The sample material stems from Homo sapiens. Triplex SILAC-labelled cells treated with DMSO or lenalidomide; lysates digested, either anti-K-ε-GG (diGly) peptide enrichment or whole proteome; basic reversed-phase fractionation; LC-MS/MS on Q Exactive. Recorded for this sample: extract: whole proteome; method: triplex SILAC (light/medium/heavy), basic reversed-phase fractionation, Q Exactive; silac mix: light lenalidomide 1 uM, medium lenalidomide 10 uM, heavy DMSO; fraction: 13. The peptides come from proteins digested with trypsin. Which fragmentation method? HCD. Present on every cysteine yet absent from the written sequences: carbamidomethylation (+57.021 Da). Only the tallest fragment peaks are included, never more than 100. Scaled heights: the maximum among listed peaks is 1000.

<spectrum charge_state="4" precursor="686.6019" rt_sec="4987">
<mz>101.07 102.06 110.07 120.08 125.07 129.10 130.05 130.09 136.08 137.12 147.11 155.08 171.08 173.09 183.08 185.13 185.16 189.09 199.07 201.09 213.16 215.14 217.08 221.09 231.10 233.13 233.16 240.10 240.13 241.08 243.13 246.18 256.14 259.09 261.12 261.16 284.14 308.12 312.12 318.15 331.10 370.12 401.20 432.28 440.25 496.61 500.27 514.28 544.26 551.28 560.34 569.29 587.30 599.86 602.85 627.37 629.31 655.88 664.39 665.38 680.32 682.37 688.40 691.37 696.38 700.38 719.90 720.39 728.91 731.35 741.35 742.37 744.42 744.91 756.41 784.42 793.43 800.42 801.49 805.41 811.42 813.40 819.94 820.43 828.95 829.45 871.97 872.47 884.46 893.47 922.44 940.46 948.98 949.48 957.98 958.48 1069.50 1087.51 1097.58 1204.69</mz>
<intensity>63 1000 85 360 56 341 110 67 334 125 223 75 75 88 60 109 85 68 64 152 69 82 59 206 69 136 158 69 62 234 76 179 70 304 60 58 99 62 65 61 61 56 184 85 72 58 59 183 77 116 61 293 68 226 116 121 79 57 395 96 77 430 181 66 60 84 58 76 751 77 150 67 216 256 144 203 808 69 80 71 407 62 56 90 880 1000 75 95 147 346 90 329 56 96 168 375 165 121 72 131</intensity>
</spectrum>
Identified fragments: 147.11 (y1 +K), 246.18 (y2 +V), 432.28 (y4 +SV), 560.34 (y5 +Q), 688.40 (y6 +Q), 801.49 (y7 +L), 599.86 (y10^2+ +QRI), 664.39 (y11^2+ +E), 728.91 (y12^2+ +E), 793.43 (y13^2+ +E), 828.95 (y14^2+ +A), 893.47 (y15^2+ +E), 957.98 (y16^2+ +E), 805.41 (y20^3+), 217.08 (b2 +ES), 587.30 (b5 +LKE), 700.38 (b6 +L), 958.48 (b8 +EE), 1087.51 (b9 +E), 544.26 (b9^2+), 129.10 (y1-H2O), 130.09 (y1-NH3), 655.88 (y11-NH3^2+), 719.90 (y12-H2O^2+), 720.39 (y12-NH3^2+), 784.42 (y13-H2O^2+), 819.94 (y14-H2O^2+), 820.43 (y14-NH3^2+), 884.46 (y15-H2O^2+), 948.98 (y16-H2O^2+), 949.48 (y16-NH3^2+), 199.07 (b2-H2O), 440.25 (b4-H2O), 569.29 (b5-H2O), 682.37 (b6-H2O), 811.42 (b7-H2O), 940.46 (b8-H2O), 1069.50 (b9-H2O), 102.06 (a1), 189.09 (a2), 173.09 (int(EA-CO)), 183.08 (int(EA-H2O)), 201.09 (int(EA)), 215.14 (int(EL-CO)), 231.10 (int(EE-CO)), 241.08 (int(EE-H2O)), 243.13 (int(EL)), 259.09 (int(EE)), 500.27 (int(KELE)), 101.07 (imm. Q), 829.45 (y14^2+ 13C)
Possible identities:
1. ESLKELEEEAEEEQRILQQSVVK - very strong, 99%
Modified residues: none
Share of listed intensity explained: 68%
Bonds covered: 17 of 22
From protein: Phosducin-like protein 3 (PDCL3, Q9H2J4)
Stretches of unproven order: E1-S2, K4-E5, Q14-I16, S20-V21